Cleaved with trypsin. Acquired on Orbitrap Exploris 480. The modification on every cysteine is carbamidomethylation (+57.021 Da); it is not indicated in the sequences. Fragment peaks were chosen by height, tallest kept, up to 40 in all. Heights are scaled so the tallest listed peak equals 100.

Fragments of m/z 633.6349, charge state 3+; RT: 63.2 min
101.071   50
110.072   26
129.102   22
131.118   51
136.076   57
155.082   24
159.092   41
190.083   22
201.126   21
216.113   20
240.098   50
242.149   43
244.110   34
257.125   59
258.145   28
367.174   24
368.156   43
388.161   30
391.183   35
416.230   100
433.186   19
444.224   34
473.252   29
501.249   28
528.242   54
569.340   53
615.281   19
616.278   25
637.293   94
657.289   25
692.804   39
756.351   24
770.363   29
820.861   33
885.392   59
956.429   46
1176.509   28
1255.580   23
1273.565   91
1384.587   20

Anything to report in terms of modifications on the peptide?
None.

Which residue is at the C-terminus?
Aspartate, written D.

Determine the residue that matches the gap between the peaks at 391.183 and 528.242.
The spacing of 137.059 matches histidine (H), whose residue mass is 137.059.

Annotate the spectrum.
637.293: y11^2
1273.565: y11
885.392: y7
257.125: internal-QQ
136.076: Imm-Y
528.242: y4
101.071: Imm-Q
956.429: y8
242.149: b2
692.804: y12-NH3^2
391.183: y3
820.861: y14-NH3^2
770.363: y6
258.145: internal-KE
1176.509: y10
110.072: Imm-H
657.289: y5
155.082: internal-PG
756.351: y13-H2O^2
1255.580: y11-H2O
1384.587: y12-NH3

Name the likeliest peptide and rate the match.
IQQQQPGYADLEHKED
Confidence: confident, 99%
Lower-ranked matches: none

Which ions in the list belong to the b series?
b2.